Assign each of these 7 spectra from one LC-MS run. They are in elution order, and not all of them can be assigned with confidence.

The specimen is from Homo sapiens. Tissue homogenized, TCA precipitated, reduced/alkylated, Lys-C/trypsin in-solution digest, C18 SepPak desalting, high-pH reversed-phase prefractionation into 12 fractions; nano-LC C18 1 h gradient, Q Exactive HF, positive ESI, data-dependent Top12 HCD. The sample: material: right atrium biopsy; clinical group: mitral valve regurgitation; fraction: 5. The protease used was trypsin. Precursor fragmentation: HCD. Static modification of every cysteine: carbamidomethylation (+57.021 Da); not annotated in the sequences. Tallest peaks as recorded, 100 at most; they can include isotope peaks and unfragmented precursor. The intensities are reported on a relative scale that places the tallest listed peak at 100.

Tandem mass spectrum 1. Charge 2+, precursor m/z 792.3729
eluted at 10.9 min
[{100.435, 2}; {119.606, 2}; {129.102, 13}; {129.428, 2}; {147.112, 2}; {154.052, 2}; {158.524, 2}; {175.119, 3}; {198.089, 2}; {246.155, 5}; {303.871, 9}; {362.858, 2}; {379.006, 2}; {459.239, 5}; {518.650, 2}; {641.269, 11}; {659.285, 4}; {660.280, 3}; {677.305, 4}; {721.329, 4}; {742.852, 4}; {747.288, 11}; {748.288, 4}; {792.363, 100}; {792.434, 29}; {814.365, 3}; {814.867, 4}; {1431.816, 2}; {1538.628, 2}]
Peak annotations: no assignments
Putative peptide: unidentified

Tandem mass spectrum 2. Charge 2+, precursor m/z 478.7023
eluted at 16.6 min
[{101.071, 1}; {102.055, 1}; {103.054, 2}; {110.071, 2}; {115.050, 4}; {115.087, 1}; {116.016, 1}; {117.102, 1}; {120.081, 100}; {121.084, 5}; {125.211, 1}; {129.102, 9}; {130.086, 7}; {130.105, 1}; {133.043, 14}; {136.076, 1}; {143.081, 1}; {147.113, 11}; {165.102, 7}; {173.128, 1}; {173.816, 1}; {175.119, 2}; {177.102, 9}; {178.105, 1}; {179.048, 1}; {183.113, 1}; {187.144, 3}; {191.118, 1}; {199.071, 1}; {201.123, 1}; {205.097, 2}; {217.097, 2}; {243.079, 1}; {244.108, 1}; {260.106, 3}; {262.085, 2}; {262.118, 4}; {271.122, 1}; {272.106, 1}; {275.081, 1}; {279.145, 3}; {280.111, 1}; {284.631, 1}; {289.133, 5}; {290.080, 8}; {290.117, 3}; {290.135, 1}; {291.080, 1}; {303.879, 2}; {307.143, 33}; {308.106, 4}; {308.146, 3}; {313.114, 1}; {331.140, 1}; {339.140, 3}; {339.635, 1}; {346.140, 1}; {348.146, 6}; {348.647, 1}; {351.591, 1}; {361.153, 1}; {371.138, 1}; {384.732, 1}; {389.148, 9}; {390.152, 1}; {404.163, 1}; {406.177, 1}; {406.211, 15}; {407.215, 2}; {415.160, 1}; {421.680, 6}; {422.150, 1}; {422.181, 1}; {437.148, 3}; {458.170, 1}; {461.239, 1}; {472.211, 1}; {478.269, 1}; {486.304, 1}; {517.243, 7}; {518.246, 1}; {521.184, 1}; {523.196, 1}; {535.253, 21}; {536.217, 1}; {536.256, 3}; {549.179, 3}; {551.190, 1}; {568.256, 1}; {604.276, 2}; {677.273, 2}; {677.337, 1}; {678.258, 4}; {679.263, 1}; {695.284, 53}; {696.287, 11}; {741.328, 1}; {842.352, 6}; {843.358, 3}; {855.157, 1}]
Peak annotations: no assignments
Putative peptide: unidentified

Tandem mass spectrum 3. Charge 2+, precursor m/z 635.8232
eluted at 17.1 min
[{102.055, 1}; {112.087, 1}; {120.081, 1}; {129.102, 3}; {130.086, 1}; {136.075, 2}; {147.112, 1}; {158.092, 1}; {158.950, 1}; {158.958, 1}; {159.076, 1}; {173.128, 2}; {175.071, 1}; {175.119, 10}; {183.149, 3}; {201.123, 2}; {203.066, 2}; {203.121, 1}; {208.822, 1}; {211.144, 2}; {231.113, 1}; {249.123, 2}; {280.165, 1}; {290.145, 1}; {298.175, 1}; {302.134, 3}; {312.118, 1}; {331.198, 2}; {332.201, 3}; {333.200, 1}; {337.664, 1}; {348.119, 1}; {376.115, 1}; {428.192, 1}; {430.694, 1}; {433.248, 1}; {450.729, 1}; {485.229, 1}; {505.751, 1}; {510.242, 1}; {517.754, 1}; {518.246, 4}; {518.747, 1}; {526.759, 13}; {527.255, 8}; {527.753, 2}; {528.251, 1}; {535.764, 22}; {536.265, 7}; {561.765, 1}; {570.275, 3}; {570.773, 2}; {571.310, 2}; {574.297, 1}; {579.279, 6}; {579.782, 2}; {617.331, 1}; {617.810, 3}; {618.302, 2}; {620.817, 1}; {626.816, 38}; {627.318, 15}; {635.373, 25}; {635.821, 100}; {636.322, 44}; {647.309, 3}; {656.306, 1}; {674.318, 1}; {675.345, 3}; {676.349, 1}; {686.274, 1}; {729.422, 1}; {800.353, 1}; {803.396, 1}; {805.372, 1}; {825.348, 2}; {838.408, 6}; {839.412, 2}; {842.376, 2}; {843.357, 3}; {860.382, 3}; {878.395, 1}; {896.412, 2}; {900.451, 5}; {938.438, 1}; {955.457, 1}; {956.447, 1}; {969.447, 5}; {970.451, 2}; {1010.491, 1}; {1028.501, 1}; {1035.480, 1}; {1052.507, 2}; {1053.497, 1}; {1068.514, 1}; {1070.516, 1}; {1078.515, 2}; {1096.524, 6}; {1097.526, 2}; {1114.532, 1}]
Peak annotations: no assignments
Putative peptide: unidentified

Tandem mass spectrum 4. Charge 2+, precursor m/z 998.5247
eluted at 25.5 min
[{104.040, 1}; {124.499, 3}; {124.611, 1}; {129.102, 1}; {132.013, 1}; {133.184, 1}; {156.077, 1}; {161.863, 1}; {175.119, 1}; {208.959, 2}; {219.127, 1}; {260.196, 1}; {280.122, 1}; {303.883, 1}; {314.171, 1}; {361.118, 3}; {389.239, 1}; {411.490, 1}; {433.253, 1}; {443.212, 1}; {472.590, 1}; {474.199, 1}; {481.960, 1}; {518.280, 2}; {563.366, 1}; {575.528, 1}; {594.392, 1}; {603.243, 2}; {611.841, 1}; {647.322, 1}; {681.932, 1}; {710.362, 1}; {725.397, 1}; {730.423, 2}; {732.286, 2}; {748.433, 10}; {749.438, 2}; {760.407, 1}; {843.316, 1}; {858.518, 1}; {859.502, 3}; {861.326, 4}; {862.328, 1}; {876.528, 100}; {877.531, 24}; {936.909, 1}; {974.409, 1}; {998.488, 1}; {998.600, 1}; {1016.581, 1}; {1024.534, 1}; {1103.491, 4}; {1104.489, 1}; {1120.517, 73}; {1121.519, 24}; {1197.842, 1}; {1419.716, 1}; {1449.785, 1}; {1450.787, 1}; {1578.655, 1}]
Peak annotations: no assignments
Putative peptide: unknown

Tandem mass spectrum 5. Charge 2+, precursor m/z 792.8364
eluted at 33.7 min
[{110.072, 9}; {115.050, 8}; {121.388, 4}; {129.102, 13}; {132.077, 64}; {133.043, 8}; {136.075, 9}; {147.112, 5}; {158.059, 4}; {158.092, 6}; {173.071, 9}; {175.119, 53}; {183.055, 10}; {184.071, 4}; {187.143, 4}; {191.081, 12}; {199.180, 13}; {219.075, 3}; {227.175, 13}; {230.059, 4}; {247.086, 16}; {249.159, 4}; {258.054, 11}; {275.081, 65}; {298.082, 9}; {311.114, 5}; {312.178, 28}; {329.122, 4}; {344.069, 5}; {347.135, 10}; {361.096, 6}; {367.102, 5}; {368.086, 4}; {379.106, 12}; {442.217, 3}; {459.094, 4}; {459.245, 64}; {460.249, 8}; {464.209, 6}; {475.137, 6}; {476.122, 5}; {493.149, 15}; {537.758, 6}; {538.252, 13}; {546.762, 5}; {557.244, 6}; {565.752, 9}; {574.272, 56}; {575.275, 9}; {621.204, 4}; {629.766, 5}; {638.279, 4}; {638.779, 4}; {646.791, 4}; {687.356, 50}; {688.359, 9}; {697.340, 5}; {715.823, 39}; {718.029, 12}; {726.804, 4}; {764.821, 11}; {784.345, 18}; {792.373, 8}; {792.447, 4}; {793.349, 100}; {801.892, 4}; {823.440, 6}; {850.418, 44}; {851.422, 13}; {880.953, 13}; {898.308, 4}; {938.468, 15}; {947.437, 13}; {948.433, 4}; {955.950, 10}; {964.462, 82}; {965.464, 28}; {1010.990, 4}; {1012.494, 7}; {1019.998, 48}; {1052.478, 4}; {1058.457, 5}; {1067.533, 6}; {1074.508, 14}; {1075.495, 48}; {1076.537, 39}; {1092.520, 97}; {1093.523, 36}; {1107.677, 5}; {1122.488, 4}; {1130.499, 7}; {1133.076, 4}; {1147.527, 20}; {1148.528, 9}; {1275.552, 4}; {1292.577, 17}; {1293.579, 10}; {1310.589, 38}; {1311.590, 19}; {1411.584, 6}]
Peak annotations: no assignments
Putative peptide: no reliable match

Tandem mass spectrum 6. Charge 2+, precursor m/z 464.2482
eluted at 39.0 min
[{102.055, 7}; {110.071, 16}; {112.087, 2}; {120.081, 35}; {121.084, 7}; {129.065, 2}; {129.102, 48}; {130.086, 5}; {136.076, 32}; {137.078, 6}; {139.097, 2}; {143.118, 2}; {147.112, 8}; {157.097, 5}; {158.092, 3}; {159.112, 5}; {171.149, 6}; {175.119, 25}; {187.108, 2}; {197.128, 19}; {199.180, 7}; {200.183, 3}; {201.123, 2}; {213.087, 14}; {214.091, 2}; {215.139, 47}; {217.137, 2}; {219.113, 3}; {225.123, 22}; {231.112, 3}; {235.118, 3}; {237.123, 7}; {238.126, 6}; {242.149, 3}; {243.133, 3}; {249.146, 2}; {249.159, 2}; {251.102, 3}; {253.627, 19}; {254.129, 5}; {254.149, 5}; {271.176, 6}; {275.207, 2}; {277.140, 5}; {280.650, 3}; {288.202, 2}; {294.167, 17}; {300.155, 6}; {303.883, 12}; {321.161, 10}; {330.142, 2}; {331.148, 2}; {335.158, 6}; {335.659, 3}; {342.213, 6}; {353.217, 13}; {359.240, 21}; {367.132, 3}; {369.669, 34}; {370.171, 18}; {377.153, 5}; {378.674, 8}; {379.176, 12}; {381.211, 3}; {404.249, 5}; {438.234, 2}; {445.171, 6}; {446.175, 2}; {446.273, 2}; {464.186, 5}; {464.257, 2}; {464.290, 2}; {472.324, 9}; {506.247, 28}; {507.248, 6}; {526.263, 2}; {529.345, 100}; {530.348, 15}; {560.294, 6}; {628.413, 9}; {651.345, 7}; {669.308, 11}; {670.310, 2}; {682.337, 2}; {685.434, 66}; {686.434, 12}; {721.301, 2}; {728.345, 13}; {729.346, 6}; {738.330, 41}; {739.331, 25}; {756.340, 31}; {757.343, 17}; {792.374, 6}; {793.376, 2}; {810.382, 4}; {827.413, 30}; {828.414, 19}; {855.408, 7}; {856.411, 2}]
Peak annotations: no assignments
Putative peptide: unknown
Part of the spectrum fits: ELGVGIALR (2+), giving 175.119 = y1, 243.133 = b2, 288.202 = y2, 300.155 = b3, 359.240 = y3, 472.324 = y4, 529.345 = y5, 628.413 = y6, 685.434 = y7

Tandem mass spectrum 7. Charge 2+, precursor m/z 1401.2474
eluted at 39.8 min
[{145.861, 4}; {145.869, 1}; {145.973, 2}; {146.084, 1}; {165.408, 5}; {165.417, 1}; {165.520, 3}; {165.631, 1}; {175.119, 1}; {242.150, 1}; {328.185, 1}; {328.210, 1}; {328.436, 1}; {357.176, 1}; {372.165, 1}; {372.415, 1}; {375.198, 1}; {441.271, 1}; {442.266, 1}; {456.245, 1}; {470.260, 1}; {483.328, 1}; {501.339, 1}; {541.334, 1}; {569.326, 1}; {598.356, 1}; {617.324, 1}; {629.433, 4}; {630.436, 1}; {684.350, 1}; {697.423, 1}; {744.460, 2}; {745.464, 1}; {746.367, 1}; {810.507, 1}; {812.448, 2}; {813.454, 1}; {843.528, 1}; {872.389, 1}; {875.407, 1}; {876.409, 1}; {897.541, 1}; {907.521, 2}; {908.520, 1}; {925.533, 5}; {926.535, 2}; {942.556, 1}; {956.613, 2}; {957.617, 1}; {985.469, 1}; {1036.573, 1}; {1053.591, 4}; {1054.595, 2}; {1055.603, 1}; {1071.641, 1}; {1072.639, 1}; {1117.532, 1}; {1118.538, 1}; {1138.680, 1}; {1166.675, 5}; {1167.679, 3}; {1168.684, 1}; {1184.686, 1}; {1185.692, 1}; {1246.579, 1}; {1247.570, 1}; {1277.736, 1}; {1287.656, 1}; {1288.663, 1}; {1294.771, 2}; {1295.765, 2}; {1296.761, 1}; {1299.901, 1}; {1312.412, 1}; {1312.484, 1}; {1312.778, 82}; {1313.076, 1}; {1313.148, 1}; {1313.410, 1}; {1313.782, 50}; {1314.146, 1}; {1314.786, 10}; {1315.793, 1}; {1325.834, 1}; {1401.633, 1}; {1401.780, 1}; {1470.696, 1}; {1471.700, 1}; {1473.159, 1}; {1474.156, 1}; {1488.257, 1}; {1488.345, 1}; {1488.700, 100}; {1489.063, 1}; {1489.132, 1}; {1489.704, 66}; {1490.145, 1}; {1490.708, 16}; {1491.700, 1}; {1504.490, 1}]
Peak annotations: no assignments
Putative peptide: none found